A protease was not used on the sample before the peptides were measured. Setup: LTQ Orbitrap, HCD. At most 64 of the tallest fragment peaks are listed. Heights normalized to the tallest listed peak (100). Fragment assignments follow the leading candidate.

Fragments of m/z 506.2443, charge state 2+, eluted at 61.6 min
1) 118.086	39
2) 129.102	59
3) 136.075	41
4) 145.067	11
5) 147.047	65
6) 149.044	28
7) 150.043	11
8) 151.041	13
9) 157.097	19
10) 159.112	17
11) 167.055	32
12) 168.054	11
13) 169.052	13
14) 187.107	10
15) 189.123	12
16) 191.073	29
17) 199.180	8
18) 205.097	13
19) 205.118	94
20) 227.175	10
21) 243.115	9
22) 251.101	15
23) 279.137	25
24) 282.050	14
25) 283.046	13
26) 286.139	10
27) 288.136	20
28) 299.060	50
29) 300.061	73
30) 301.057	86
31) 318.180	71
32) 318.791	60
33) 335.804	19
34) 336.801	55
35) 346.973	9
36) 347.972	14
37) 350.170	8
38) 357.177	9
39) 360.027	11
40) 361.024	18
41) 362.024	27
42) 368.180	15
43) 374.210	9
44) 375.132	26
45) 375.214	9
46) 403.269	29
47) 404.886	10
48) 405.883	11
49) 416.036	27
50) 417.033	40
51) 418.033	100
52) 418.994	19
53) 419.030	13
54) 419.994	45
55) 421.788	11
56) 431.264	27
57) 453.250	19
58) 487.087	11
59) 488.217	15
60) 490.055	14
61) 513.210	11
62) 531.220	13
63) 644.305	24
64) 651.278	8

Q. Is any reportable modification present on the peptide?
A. No.

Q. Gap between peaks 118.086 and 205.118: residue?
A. The residue mass of serine (S) is 87.032, which matches the gap of 87.032.

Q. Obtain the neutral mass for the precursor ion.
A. 1010.474 Da, from (m/z − 1.00728) × 2.

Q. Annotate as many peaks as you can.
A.
  118.09 y(1)
  205.12 y(2)
  368.18 y(3)
  157.10 b(2)
  288.14 b(3)
  531.22 b(6)
  644.31 b(7)
  187.11 y(2)-H2O
  350.17 y(3)-H2O
  513.21 b(6)-H2O
  129.10 a(2)
  286.14 int(GDI)
  357.18 int(AGDI)
  375.13 int(MAGD)
  136.08 imm Y

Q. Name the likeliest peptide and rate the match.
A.
- GVMAGDIYSV - 99%

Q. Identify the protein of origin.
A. Perilipin-2 (PLIN2, Q99541), residues 347 to 356.